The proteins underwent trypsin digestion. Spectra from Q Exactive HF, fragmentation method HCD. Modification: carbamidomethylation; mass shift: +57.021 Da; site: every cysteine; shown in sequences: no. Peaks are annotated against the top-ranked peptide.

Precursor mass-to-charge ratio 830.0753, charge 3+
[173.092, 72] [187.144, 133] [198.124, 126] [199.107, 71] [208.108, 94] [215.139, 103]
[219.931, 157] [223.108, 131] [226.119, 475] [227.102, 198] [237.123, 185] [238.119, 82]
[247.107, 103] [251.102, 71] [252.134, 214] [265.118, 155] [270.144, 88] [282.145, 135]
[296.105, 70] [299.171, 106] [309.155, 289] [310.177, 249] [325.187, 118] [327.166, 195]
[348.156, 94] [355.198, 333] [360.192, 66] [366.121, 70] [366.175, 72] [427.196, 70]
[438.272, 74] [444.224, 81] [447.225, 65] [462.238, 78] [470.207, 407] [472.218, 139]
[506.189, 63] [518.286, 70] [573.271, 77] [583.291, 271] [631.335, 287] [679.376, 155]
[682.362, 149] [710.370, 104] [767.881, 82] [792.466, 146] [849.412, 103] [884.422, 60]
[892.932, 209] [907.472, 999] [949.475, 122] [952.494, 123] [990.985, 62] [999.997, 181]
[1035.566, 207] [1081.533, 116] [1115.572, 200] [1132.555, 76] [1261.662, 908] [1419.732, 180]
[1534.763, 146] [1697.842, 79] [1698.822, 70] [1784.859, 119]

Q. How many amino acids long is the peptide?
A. The peptide is 22 residues long.

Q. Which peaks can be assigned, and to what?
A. 310.18 y2 +YK, 470.21 y3 +C, 583.29 y4 +L, 682.36 y5 +V, 907.47 y7 +PQ, 1035.57 y8 +K, 518.29 y8++, 1261.66 y10 +PE, 631.34 y10++, 1419.73 y12 +GT, 710.37 y12++, 1534.76 y13 +D, 767.88 y13++, 849.41 y14++ +Y, 1784.86 y15 +S, 892.93 y15++, 949.48 y16++ +L, 1000.00 y17++ +T, 1081.53 y18++ +Y, 226.12 b3 +GPA, 327.17 b4 +T, 884.42 y15-NH3++, 990.99 y17-H2O++, 208.11 b3-H2O, 309.16 b4-H2O, 472.22 b5-H2O, 573.27 b6-H2O, 198.12 a3, 299.17 a4, 173.09 internal AT, 187.14 internal TL-CO, 199.11 internal TP, 215.14 internal TL, 223.11 internal SY-CO, 227.10 internal PE, 237.12 internal TY-CO, 247.11 internal TY-H2O, 251.10 internal SY, 252.13 internal PAT-H2O, 265.12 internal TY, 270.14 internal PAT, 325.19 internal PQV, 355.20 internal PEK, 438.27 internal PQVL, 679.38 internal PEKPQV

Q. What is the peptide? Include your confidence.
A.
1. GPATYTLSYDGTPEKPQVLCYK (firm, 99%)

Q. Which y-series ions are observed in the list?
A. y2, y3, y4, y5, y7, y8, y10, y12, y13, y14, y15, y16, y17 and y18.